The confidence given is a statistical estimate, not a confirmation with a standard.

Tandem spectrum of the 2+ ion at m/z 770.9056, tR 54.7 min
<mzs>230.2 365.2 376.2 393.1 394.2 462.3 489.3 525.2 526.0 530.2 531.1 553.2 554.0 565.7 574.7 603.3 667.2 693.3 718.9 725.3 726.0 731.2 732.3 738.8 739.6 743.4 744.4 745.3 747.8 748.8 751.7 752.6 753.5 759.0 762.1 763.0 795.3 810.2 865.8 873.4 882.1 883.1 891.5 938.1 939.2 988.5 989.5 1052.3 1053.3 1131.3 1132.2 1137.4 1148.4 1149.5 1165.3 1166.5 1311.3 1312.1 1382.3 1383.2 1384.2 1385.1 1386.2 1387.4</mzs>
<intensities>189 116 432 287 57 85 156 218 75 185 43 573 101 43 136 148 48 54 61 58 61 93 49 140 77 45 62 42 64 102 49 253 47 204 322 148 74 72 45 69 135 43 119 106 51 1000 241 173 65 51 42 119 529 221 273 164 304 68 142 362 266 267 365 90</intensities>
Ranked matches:
- [TMT6plex]-YC[Carbamidomethyl]PC[Carbamidomethyl]QNIK[TMT6plex]	near certain
Modifications: a TMT 6/10/11-plex tag on the N-terminus, carbamidomethylation on C2, carbamidomethylation on C4 and a TMT 6/10/11-plex tag on K8 | Monoisotopic mass: 1539.7944 Da | Precursor error: +1.5 ppm | Backbone bonds with an ion: 7 of 7 | From protein: Prolyl endopeptidase-like (Prepl, Q8C167) | Organism: Mus musculus | Neutral mass: 1539.797 Da
Peak assignments: 365.2 (a1) | 376.2 (y1) | 393.1 (b1) | 394.2 (b1 M+1) | 489.3 (y2) | 525.2 (a2) | 553.2 (b2) | 554.0 (b2 M+1) | 574.7 (y7++) | 603.3 (y3) | 731.2 (y4) | 732.3 (y4 M+1) | 762.1 (parent-H2O++) | 810.2 (b4) | 873.4 (y5-H2O) | 891.5 (y5) | 988.5 (y6) | 989.5 (y6 M+1) | 1052.3 (b6) | 1053.3 (b6 M+1) | 1137.4 (a7) | 1148.4 (y7) | 1149.5 (y7 M+1) | 1165.3 (b7) | 1166.5 (b7 M+1)

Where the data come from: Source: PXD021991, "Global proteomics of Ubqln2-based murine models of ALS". The study's record names Homo sapiens and Mus musculus. Conditions of this sample: material: hippocampus; tmt channels: Ubqln2 knockout and wild type littermates mixed; method: TMT10-plex SPS-MS3, Orbitrap Fusion; fraction: 10. Peptides were produced with trypsin as the protease. Peptide fragmentation: CID. Expect fragment mass errors of up to 0.5 m/z.